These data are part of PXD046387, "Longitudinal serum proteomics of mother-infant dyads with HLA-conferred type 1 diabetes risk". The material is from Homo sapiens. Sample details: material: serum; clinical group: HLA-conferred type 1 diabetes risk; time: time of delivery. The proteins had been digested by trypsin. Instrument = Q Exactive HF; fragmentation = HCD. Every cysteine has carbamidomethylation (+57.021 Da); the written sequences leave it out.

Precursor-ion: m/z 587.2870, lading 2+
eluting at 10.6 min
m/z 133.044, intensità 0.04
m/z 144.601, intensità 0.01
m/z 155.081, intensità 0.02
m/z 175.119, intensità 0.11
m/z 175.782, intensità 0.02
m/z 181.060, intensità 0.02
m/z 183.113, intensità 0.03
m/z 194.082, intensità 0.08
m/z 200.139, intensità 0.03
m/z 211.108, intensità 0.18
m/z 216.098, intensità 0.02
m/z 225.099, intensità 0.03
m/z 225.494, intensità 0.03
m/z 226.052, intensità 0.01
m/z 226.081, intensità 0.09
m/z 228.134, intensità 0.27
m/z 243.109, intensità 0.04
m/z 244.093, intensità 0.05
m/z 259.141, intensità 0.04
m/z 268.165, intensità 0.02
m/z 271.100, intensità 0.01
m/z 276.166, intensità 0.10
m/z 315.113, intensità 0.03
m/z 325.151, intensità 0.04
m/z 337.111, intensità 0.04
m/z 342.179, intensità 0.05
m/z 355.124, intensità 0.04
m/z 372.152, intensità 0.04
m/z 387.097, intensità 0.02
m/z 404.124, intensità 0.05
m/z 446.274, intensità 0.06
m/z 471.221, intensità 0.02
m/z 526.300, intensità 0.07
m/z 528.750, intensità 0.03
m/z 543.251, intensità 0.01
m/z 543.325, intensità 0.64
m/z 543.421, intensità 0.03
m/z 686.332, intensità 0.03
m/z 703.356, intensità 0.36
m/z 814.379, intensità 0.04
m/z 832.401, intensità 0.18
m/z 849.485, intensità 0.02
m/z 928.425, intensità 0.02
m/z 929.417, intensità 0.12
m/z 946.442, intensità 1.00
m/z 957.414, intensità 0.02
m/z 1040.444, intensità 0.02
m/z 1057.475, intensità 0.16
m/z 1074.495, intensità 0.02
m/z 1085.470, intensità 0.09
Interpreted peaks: 175.119 y1, 276.166 y2, 446.274 y4, 543.325 y5, 703.356 y6, 832.401 y7, 946.442 y8, 1074.495 y9, 228.134 b2, 342.179 b3, 471.221 b4, 259.141 y2-NH3, 526.300 y5-NH3, 686.332 y6-NH3, 928.425 y8-H2O, 929.417 y8-NH3, 1057.475 y9-NH3, 528.750 y9-H2O 2+, 211.108 b2-NH3, 325.151 b3-NH3, 200.139 a2, 155.081 int(PG), 216.098 int(NE-CO), 226.081 int(NE-H2O), 243.109 int(QN), 244.093 int(NE), 268.165 int(PGI), 315.113 int(CPG), 372.152 int(QNE), 404.124 int(NEC), 133.044 imm(C(cam))
Best match: VQNECPGITR, confident
Molecular formula: C47H80N16O17S
Mass error: -1.2 ppm
Matched intensity: 87%
Bonds covered: 8 of 9
Species: Homo sapiens